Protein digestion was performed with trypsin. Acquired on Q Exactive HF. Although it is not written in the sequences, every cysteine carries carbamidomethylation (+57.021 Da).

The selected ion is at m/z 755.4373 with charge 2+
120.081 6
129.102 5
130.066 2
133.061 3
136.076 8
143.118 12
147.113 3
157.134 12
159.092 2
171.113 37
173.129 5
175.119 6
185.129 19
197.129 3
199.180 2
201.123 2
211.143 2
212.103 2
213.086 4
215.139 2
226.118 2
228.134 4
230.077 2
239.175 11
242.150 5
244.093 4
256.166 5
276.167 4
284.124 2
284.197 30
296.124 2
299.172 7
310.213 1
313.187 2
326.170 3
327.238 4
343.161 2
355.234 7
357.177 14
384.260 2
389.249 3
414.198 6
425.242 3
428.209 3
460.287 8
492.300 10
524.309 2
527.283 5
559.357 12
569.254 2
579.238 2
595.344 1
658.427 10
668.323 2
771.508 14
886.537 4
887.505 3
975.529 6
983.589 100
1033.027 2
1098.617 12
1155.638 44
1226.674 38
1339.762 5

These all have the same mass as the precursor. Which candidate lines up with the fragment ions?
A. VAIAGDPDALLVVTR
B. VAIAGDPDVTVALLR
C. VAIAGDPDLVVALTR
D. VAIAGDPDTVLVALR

C, namely VAIAGDPDLVVALTR.

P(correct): 99%
Peak annotations:
a2	143.118
int AI-CO	157.134
b2	171.113
y1	175.119
int AI	185.129
int LT-H2O	197.129
int DP	213.086
int LT	215.139
int IAG	242.150
int AGD	244.093
int AIA	256.166
y2	276.167
b3	284.197
int AIAG	313.187
int PDL	326.170
a4	327.238
b4	355.234
int IAGD	357.177
y3	389.249
int PDLV	425.242
y4	460.287
y9++	492.300
int PDLVV	524.309
b6	527.283
y5	559.357
int PDLVVA	595.344
y6	658.427
y7	771.508
y8	886.537
y9	983.589
y10	1098.617
y11	1155.638
y12	1226.674
y13	1339.762